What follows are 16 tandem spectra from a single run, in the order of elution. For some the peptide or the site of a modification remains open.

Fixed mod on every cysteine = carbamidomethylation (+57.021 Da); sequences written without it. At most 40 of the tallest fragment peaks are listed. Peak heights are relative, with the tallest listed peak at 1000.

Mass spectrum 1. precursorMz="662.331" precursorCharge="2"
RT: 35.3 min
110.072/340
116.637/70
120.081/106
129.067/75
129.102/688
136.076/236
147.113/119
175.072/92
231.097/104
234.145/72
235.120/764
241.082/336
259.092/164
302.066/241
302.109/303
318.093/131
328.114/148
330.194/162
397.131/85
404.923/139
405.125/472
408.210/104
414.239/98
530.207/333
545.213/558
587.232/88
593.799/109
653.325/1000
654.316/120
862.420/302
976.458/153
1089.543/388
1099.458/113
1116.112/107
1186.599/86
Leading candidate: HPLNPIDESSSK, very strong
Modified residues: none
Formula: C56H90N16O21
Cleavages seen: 7 of 11
Peak identities: 147.113 y1 +K; 234.145 y2 +S; 408.210 y4 +SS; 862.420 y8; 976.458 y9 +N; 1089.543 y10 +L; 1186.599 y11 +P; 593.799 y11++; 235.120 b2 +HP; 129.102 y1-H2O; 330.194 b3-H2O; 653.325 prec-H2O++; 175.072 internal SS; 110.072 immonium H

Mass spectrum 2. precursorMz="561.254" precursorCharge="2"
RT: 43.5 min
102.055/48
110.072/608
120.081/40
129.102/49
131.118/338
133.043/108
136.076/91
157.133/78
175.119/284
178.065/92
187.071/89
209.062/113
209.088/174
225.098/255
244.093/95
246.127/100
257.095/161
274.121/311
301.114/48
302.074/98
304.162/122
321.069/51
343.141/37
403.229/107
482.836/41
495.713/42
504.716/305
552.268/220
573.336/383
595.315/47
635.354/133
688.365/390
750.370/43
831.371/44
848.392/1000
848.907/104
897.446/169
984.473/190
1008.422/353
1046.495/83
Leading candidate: ICCDGLVER, strong
Modified residues: only the fixed ones
Formula: C44H76N14O16S2
Cleavages seen: 7 of 8
Peak identities: 175.119 y1 +R; 304.162 y2 +E; 403.229 y3 +V; 573.336 y5 +GL; 688.365 y6 +D; 848.392 y7 +C; 1008.422 y8 +C; 504.716 y8++; 274.121 b2 +IC; 831.371 y7-NH3; 495.713 y8-H2O++; 246.127 a2; 321.069 internal CC; 102.055 immonium E; 133.043 immonium C(cam)

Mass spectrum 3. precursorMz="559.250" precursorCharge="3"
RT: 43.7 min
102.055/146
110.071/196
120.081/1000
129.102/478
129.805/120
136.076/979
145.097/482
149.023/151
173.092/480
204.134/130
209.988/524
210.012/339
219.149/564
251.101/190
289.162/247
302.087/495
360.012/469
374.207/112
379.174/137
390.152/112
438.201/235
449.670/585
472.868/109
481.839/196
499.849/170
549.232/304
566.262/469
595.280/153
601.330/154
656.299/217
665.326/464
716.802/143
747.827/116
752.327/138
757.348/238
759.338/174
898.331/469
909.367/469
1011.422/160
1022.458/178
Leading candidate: DHHSYEELVQSM(+15.99)GK, strong
Modified residues: oxidation on M12
Formula: C70H106N20O26S
Cleavages seen: 6 of 13
Peak identities: 204.134 y2 +GK; 438.201 y4 +SM(+15.99); 566.262 y5 +Q; 665.326 y6 +V; 390.152 b3 +DHH; 898.331 b7; 449.670 b7++; 1011.422 b8 +L; 129.102 y1-H2O; 549.232 y5-NH3; 601.330 y6-CH4SO; 102.055 immonium E; 110.071 immonium H; 136.076 immonium Y

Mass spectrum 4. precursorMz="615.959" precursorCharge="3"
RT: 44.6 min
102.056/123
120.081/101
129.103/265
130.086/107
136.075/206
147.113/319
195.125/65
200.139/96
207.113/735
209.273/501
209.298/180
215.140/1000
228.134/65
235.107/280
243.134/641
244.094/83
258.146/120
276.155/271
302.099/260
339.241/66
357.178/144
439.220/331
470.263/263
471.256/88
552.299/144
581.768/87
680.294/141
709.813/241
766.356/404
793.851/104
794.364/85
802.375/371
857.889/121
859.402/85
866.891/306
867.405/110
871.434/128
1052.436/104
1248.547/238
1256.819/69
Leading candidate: IENLQSHDNNEIYEK, very strong
Modified residues: none
Formula: C78H120N22O30
Cleavages seen: 9 of 14
Peak identities: 147.113 y1 +K; 276.155 y2 +E; 439.220 y3 +Y; 552.299 y4 +I; 1248.547 y10; 802.375 y13++ +NLQ; 866.891 y14++ +E; 243.134 b2 +IE; 357.178 b3 +N; 470.263 b4 +L; 129.103 y1-H2O; 130.086 y1-NH3; 258.146 y2-H2O; 680.294 y11-NH3++; 793.851 y13-NH3++; 857.889 y14-H2O++; 215.140 a2; 200.139 internal NL-CO; 228.134 internal NL; 244.094 internal EN; 102.056 immonium E; 136.075 immonium Y

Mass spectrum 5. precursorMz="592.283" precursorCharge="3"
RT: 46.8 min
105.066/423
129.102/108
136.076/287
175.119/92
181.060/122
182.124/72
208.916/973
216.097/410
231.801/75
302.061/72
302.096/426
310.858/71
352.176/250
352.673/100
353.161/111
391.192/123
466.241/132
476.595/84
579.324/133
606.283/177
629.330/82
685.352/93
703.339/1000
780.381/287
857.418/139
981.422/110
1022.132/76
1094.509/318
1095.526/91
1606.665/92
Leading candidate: SQGGTHILYDPSQSER, strong
Modified residues: none
Formula: C74H115N23O28
Cleavages seen: 7 of 15
Peak identities: 175.119 y1 +R; 391.192 y3 +SE; 606.283 y5 +SQ; 703.339 y6 +P; 352.176 y6++; 981.422 y8 +YD; 1094.509 y9 +L; 780.381 y14++; 216.097 b2 +SQ; 136.076 immonium Y

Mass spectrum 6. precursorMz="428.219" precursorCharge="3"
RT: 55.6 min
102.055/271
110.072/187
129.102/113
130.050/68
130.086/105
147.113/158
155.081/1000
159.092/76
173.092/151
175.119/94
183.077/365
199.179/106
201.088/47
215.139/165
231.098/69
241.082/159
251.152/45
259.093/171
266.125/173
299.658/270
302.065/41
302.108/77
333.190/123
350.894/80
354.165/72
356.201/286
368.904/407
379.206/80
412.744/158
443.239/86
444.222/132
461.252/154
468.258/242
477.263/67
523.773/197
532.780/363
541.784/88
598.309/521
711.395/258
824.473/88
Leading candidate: EAEEIIHQWK, very strong
Modified residues: none
Formula: C58H87N15O18
Cleavages seen: 8 of 9
Peak identities: 147.113 y1 +K; 333.190 y2 +W; 461.252 y3 +Q; 598.309 y4 +H; 299.658 y4++; 711.395 y5 +I; 356.201 y5++; 824.473 y6 +I; 412.744 y6++; 477.263 y7++ +E; 541.784 y8++ +E; 201.088 b2 +EA; 129.102 y1-H2O; 130.086 y1-NH3; 443.239 y3-H2O; 444.222 y3-NH3; 468.258 y7-H2O++; 532.780 y8-H2O++; 183.077 b2-H2O; 102.055 a1; 173.092 a2; 231.098 internal EE-CO; 241.082 internal EE-H2O; 251.152 internal IH; 259.093 internal EE; 266.125 internal HQ; 379.206 internal IHQ; 110.072 immonium H; 159.092 immonium W

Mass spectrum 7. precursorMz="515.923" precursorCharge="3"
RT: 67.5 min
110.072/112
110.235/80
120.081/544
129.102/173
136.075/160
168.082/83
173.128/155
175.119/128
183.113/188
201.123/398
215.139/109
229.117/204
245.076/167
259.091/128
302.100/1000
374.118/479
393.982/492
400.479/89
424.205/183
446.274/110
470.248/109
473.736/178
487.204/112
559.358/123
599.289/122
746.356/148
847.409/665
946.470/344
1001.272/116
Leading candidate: LDEEIVTFEHASR, very strong
Modified residues: none
Formula: C67H104N18O24
Cleavages seen: 8 of 12
Peak identities: 175.119 y1 +R; 470.248 y4 +HAS; 599.289 y5 +E; 746.356 y6 +F; 847.409 y7 +T; 424.205 y7++; 946.470 y8 +V; 473.736 y8++; 229.117 b2 +LD; 487.204 b4 +EE; 201.123 a2; 245.076 internal DE; 259.091 internal EE; 374.118 internal DEE; 110.072 immonium H; 120.081 immonium F

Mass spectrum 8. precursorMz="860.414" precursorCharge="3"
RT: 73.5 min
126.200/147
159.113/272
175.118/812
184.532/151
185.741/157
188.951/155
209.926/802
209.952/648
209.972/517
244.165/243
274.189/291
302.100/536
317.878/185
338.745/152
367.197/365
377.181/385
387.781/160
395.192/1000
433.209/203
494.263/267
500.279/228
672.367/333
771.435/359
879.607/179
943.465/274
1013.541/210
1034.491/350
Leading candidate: EPSVVYFDEGDNKDNVVATPEVR, strong
Modified residues: none
Formula: C112H171N29O41
Cleavages seen: 6 of 22
Peak identities: 175.118 y1 +R; 274.189 y2 +V; 500.279 y4 +PE; 672.367 y6 +AT; 771.435 y7 +V; 1034.491 y18++; 395.192 b4-H2O; 494.263 b5-H2O; 302.100 internal DEG

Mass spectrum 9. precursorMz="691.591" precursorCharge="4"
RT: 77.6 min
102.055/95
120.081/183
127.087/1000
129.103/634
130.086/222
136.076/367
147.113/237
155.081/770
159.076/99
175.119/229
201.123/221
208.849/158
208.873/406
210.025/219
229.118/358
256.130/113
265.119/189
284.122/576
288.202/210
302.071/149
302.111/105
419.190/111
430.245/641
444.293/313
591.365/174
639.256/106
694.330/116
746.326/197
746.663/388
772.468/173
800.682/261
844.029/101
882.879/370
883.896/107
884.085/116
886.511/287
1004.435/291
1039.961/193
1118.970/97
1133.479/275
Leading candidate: LDADAHEVHCETLTDGLNTLKPWK, strong
Modified residues: only the fixed ones
Formula: C120H187N33O40S
Cleavages seen: 9 of 23
Peak identities: 147.113 y1 +K; 430.245 y3 +PW; 772.468 y6 +TLK; 886.511 y7 +N; 884.085 y23+++; 229.118 b2 +LD; 639.256 b11++; 746.326 b13++ +TL; 882.879 b16++ +TDG; 129.103 y1-H2O; 130.086 y1-NH3; 201.123 a2; 102.055 immonium E

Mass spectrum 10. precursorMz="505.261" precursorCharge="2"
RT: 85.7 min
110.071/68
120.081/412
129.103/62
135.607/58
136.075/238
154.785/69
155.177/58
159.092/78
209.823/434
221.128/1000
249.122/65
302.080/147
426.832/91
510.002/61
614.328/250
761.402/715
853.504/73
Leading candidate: TFFYLYR, moderate
Peak identities: 614.328 y4; 761.402 y5 +F; 249.122 b2 +TF; 221.128 a2; 120.081 immonium F; 136.075 immonium Y

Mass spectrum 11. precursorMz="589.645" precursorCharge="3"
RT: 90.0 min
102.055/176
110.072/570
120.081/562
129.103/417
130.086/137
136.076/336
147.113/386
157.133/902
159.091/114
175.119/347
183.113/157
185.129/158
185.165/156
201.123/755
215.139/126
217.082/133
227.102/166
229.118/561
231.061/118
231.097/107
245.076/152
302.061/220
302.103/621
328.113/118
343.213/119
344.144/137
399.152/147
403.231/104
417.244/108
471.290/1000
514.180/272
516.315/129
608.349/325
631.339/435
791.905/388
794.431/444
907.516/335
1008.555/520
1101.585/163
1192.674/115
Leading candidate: ALGSSHLLEEVDLIDR, strong
Modified residues: none
Formula: C76H127N21O27
Cleavages seen: 6 of 15
Peak identities: 175.119 y1 +R; 403.231 y3 +ID; 516.315 y4 +L; 631.339 y5 +D; 1101.585 y9; 791.905 y14++; 185.129 b2 +AL; 157.133 a2; 102.055 immonium E; 110.072 immonium H
Likely co-fragmented peptide: IDDETALTLWHPNLK, charge 3, m/z 589.31; its peaks: 147.113 y1; 229.118 b2; 344.144 b3; 471.290 y4; 608.349 y5; 794.431 y6; 907.516 y7

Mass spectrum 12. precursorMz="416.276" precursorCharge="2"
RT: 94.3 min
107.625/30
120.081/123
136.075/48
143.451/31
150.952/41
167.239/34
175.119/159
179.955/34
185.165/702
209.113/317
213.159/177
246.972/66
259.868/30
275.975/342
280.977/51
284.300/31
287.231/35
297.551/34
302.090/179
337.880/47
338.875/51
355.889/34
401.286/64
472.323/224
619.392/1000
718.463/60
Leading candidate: LVFALLR, very strong
Modified residues: none
Formula: C41H70N10O8
Cleavages seen: 5 of 6
Peak identities: 175.119 y1 +R; 401.286 y3 +LL; 472.323 y4 +A; 619.392 y5 +F; 718.463 y6 +V; 213.159 b2 +LV; 185.165 a2; 120.081 immonium F

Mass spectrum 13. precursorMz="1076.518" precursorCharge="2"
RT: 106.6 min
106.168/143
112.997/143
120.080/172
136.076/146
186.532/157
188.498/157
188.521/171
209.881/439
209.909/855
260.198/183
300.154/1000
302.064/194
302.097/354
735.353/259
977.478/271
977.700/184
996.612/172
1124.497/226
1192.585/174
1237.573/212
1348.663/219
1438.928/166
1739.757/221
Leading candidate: GELIGGCDIIM(+15.99)ELSESGDLK, strong
Modified residues: oxidation on M11
Formula: C89H150N22O35S2
Cleavages seen: 6 of 19
Peak identities: 260.198 y2 +LK; 735.353 y7; 977.478 y9 +EL; 1124.497 y10 +M(+15.99); 1739.757 y16; 300.154 b3 +GEL

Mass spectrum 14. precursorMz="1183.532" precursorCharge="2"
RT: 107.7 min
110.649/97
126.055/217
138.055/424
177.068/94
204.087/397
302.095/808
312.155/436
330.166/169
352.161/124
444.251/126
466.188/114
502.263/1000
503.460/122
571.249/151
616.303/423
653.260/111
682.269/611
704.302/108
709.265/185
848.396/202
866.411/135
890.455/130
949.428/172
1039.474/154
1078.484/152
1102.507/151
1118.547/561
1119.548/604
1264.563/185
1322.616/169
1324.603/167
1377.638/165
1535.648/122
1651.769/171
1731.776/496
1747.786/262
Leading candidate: GLGEMM(+15.99)PEQLWETTMNPETR, weak; else GLGEM(+15.99)MPEQLWETTMNPETR, very weak
Same sequence; the site is what is uncertain.
Peak identities, assuming the first: 502.263 y4; 616.303 y5 +N; 848.396 y7 +TM; 949.428 y8 +T; 1078.484 y9 +E; 1264.563 y10 +W; 1377.638 y11 +L; 1731.776 y14 +PEQ; 866.411 y14++; 1102.507 b10

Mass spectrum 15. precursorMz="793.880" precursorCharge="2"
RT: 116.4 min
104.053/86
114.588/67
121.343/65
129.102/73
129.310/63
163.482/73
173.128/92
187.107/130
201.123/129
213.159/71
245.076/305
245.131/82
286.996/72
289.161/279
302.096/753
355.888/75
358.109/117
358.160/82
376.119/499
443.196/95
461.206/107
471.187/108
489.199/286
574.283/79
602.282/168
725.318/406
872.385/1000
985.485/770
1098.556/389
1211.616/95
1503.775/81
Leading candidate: EDMLLIFSSFDNR, very strong
Modified residues: none
Formula: C70H107N17O23S
Cleavages seen: 7 of 12
Peak identities: 289.161 y2 +NR; 725.318 y6; 872.385 y7 +F; 985.485 y8 +I; 1098.556 y9 +L; 245.076 b2 +ED; 376.119 b3 +M; 489.199 b4 +L; 602.282 b5 +L; 358.109 b3-H2O; 471.187 b4-H2O; 461.206 a4; 245.131 internal ML; 104.053 immonium M

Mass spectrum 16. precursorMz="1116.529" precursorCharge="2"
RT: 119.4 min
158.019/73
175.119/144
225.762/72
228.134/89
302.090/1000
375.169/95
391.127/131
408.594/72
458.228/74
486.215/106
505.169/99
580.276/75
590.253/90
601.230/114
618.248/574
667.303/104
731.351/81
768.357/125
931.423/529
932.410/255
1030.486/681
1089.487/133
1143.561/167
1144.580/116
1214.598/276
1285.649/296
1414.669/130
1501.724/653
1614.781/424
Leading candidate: DQM(+15.99)NLLSEAAIVYTSEFER, very strong
Modified residues: oxidation on M3
Formula: C96H150N24O35S
Cleavages seen: 14 of 18
Peak identities: 175.119 y1 +R; 580.276 y4 +EFE; 667.303 y5 +S; 768.357 y6 +T; 931.423 y7 +Y; 1030.486 y8 +V; 1143.561 y9 +I; 1214.598 y10 +A; 1285.649 y11 +A; 1414.669 y12 +E; 1501.724 y13 +S; 1614.781 y14 +L; 391.127 b3 +DQM(+15.99); 505.169 b4 +N; 618.248 b5 +L; 731.351 b6 +L; 1089.487 b10; 601.230 b5-NH3; 228.134 internal NL; 375.169 internal M(+15.99)NL

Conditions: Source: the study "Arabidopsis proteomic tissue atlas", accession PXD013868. The material is from Arabidopsis thaliana. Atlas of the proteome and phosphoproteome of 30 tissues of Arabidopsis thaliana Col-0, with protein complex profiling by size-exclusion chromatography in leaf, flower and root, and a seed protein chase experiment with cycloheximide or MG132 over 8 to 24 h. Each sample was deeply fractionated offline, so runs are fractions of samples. Recorded for this sample: strain: Columbia-0; genotype: wild type. For digestion, trypsin was used. MS/MS on Q Exactive HF, fragmentation by HCD.